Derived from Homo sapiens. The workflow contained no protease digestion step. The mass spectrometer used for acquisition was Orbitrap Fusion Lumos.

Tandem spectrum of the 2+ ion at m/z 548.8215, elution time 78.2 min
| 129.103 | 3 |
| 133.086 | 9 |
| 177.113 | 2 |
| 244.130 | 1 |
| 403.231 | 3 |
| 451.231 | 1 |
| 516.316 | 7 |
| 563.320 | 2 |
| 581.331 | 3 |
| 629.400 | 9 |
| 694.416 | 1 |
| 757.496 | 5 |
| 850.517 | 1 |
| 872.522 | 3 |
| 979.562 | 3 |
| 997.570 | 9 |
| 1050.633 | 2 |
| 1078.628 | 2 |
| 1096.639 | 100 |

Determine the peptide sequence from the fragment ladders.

The precursor, m/z 548.8215 with charge state 2+, has neutral mass 1095.628 Da.

y series, read from the C-terminus, starting from water plus a proton (19.018):
y 403.231: +384.213 = residues left unassigned
y 516.316: +113.085 = L/I
y 629.400: +113.084 = L/I
y 757.496: +128.096 = K
y 872.522: +115.026 = D
Subtracting the last y ion from MH+: 224.11 = residues left unassigned

Starting from a proton (1.007), the b series reads from the N-terminus:
b 581.331: +580.324 = residues left unassigned
b 694.416: +113.085 = L/I
b 850.517: +156.101 = R
b 979.562: +129.045 = E
The last b ion falls 99.06 short of MH+ minus water, which corresponds to V

From these steps alone: {224.11}DKLLREV. Leu and Ile weigh the same, so both are written L.

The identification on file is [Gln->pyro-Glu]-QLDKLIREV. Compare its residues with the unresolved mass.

- [Gln->pyro-Glu]-QL: calculated 224.116, observed 224.11
Total: 1095.629 Da calculated, 1095.628 Da from the precursor.

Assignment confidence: 0.99
Peak identities: 403.231 y3 | 516.316 y4 | 629.400 y5 | 757.496 y6 | 872.522 y7 | 581.331 b5 | 694.416 b6 | 850.517 b7 | 979.562 b8 | 563.320 b5-H2O | 1096.639 prec